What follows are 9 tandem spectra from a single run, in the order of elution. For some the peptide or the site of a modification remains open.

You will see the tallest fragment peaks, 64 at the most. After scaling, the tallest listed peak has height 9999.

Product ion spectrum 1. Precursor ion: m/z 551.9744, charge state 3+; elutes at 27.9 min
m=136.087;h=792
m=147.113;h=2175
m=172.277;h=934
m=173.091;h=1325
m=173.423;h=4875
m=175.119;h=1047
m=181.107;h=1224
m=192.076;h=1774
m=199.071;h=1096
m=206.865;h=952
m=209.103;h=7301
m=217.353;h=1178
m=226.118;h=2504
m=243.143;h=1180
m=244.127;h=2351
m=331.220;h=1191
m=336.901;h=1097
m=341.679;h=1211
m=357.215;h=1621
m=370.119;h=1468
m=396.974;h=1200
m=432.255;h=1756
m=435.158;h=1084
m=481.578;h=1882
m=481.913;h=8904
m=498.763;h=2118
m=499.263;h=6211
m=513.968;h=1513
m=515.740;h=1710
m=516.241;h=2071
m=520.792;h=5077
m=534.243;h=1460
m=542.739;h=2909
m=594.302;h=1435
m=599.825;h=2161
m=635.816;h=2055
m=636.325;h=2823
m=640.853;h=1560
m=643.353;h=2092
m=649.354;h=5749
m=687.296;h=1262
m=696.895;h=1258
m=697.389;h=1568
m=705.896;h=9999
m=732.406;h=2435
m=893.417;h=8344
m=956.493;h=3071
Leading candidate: DKLVNKPQKGHFDK
Estimated confidence: likely, 75%
Marked peaks: [(705.896, "y12^2"), (649.354, "y11^2"), (956.493, "y8"), (226.118, "b2-H2O"), (244.127, "b2"), (147.113, "y1"), (599.825, "y10^2"), (357.215, "b3"), (697.389, "y12-NH3^2"), (640.853, "y11-NH3^2"), (696.895, "b12^2")]

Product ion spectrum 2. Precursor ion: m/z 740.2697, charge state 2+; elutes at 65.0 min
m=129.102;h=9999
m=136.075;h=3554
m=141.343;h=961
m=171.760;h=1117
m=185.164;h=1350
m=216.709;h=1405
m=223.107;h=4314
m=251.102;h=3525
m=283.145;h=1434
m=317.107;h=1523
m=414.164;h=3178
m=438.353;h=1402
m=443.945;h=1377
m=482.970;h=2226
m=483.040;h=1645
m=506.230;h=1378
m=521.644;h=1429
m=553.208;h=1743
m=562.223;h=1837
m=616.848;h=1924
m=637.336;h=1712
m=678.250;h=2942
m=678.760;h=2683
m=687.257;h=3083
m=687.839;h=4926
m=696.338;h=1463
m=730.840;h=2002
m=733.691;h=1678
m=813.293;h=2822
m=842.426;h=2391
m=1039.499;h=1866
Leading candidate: no reliable match

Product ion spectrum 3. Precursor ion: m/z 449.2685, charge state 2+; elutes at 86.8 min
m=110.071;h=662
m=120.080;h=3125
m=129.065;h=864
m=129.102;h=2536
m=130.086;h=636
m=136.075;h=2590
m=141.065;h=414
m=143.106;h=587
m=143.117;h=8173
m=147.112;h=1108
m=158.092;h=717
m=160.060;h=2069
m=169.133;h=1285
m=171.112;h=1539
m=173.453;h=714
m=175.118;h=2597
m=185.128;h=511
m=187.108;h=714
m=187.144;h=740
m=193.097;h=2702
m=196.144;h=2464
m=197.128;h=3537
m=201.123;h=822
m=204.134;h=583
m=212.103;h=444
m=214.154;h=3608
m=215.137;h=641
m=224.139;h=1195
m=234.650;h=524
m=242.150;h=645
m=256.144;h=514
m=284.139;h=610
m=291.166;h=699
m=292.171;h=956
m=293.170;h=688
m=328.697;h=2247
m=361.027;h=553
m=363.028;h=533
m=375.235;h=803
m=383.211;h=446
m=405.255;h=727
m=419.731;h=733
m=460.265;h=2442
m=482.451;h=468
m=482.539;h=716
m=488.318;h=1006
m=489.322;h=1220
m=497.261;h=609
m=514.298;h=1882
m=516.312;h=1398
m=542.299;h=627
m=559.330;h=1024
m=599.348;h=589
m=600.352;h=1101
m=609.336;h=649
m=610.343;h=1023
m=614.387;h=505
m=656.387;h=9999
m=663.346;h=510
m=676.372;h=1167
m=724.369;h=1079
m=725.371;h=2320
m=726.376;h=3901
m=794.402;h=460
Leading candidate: QIPVWVR
Estimated confidence: toss-up, 55%
Marked peaks: [(656.387, "y5"), (214.154, "a2"), (175.118, "y1"), (460.265, "y3"), (328.697, "y5^2"), (224.139, "b2-H2O"), (559.330, "y4"), (158.092, "y1-NH3"), (242.150, "b2"), (542.299, "y4-NH3")]

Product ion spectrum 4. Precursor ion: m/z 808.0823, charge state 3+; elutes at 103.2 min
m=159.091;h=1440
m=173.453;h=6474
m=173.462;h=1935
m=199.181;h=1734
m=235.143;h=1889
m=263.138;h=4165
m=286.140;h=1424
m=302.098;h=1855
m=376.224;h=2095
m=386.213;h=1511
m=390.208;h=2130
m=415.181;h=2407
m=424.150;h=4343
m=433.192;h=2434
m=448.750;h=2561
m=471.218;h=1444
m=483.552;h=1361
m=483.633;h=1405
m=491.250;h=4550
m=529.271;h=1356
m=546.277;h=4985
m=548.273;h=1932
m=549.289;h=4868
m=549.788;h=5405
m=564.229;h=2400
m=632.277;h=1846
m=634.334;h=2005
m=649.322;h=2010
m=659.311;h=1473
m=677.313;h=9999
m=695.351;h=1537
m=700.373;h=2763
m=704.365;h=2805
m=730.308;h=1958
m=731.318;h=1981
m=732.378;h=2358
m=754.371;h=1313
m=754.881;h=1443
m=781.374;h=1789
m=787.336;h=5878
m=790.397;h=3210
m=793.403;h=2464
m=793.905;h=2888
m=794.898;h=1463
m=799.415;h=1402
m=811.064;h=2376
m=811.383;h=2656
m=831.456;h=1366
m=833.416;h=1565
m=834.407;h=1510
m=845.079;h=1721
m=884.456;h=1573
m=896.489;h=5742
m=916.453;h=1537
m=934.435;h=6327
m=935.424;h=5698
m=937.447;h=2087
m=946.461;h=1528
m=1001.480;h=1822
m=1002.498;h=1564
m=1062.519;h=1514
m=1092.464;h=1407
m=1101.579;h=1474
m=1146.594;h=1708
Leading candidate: unassigned

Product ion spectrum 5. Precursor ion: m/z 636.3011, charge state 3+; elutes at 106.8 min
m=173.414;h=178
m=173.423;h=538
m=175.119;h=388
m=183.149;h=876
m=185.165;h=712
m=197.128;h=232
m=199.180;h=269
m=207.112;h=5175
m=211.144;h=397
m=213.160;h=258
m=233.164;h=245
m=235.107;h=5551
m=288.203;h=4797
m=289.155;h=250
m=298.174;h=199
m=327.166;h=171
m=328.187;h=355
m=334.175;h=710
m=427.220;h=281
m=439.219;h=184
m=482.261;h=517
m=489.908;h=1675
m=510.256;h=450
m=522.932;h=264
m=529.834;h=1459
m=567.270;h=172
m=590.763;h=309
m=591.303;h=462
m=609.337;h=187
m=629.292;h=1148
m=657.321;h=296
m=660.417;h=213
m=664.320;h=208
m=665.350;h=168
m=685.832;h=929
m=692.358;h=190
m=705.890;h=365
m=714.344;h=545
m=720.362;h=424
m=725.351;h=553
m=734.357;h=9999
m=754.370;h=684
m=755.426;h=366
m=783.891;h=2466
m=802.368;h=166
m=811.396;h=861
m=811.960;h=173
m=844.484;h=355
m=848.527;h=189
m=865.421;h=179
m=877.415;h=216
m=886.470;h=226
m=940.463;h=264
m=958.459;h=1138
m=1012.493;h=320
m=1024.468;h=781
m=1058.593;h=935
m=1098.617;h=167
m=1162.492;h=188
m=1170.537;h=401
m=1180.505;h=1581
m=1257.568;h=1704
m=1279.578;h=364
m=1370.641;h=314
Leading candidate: no confident match

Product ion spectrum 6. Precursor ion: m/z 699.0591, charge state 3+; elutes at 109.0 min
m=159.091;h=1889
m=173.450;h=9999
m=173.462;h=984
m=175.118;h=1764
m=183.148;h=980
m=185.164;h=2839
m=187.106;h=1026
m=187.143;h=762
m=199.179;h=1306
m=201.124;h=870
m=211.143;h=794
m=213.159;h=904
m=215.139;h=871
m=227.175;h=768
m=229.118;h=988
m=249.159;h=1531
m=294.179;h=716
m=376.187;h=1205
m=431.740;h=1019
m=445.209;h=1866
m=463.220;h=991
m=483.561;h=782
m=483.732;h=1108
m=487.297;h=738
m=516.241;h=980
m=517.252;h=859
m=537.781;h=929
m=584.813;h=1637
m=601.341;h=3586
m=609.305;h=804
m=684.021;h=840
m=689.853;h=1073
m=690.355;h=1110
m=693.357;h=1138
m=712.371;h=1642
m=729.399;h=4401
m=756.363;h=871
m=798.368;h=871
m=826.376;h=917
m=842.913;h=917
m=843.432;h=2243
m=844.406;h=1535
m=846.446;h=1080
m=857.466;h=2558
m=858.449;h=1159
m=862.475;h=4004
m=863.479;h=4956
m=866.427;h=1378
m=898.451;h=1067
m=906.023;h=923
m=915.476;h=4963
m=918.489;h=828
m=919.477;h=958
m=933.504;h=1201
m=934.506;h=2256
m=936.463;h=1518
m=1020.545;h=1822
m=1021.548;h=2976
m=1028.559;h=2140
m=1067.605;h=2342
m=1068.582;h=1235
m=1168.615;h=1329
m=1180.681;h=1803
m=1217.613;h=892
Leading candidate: LKGTLSDAAPILWQNGALAR
Estimated confidence: very likely, 90%
Mass error: -1.5 ppm
Marked peaks: [(915.476, "y8"), (729.399, "y7"), (601.341, "y6"), (857.466, "b9"), (1067.605, "b11"), (1028.559, "y9"), (159.091, "imm. W"), (1180.681, "b12"), (175.118, "y1"), (712.371, "y7-NH3"), (898.451, "y8-NH3"), (918.489, "y18-H2O^2"), (487.297, "y5")]

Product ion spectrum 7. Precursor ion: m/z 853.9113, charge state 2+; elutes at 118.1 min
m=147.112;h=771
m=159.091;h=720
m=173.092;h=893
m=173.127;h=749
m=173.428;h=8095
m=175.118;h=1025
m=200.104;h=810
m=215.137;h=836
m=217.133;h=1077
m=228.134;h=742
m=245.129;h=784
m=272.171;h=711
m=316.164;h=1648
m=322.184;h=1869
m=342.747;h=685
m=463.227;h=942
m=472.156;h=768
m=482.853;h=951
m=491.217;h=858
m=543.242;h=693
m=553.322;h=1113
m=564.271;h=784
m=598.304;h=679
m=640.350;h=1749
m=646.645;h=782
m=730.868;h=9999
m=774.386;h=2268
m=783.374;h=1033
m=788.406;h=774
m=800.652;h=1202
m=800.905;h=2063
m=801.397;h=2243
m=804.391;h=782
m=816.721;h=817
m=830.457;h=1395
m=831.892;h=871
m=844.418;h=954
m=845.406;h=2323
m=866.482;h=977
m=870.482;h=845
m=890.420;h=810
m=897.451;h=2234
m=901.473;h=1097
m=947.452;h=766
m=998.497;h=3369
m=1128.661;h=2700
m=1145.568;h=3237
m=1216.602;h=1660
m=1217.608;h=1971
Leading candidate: no reliable match

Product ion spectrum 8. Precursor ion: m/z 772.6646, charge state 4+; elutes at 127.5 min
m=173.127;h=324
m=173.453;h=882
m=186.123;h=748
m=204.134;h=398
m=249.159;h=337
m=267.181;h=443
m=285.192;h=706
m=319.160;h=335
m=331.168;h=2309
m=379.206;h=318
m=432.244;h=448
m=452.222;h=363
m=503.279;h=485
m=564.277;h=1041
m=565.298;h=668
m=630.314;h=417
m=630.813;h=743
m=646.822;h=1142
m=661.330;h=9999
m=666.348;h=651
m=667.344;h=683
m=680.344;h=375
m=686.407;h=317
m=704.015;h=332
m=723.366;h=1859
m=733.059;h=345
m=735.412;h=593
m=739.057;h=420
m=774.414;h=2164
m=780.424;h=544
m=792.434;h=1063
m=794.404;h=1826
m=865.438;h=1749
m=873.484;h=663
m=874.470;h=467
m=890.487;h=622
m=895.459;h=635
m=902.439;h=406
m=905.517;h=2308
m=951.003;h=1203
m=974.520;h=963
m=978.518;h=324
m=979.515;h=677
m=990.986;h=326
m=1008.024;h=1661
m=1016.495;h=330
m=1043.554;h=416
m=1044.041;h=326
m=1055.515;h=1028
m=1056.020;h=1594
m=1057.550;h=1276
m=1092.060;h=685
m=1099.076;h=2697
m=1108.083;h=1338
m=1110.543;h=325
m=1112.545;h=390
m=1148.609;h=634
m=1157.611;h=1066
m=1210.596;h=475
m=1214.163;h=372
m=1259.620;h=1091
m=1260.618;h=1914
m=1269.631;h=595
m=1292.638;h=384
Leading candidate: LNSHIGIGIPWDLDRNVGGVTVLPPYER
Estimated confidence: near certain, 98%
Mass error: -0.3 ppm
Marked peaks: [(661.330, "y5"), (1099.076, "b21-H2O^2"), (331.168, "y5^2"), (905.517, "b9"), (774.414, "y6"), (1008.024, "b19^2"), (1108.083, "b21^2"), (1057.550, "b20^2"), (951.003, "b17^2"), (1157.611, "b22^2"), (792.434, "b8"), (564.277, "y4"), (974.520, "y8"), (1092.060, "y19^2"), (979.515, "b18^2"), (873.484, "y7"), (1148.609, "y20^2"), (735.412, "b7"), (874.470, "b25^3"), (739.057, "b21^3"), (1214.163, "b23^2"), (452.222, "b4")]

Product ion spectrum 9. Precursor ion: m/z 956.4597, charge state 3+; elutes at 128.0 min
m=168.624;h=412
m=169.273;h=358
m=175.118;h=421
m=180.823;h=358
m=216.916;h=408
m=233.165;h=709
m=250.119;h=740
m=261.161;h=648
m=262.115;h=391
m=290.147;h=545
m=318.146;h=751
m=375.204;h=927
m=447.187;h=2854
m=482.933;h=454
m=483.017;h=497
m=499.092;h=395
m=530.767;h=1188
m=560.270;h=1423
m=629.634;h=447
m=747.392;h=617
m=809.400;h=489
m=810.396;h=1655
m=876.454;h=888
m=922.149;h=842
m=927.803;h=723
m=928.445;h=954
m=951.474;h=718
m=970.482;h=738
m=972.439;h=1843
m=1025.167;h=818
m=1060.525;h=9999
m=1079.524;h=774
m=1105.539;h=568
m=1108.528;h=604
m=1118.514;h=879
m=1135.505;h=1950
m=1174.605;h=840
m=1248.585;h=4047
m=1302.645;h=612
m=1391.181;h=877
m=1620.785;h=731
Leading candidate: DIHTDLNYYLPGYEIPSESATEAIR
Estimated confidence: very likely, 90%
Mass error: -3.1 ppm
Marked peaks: [(1060.525, "y10"), (1248.585, "b10"), (447.187, "int(PGYE)"), (1135.505, "b9"), (972.439, "b8"), (810.396, "y15^2"), (560.270, "int(PGYEI)"), (530.767, "y10^2"), (318.146, "int(PGY)"), (747.392, "y7"), (1302.645, "y12"), (175.118, "y1")]

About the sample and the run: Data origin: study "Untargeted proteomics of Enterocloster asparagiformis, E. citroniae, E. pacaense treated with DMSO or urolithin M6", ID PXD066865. The sample: material: cell lysate; treatment: vehicle (DMSO); time: 4 h. Enzyme used for proteolysis: trypsin. Instrument = Orbitrap Fusion.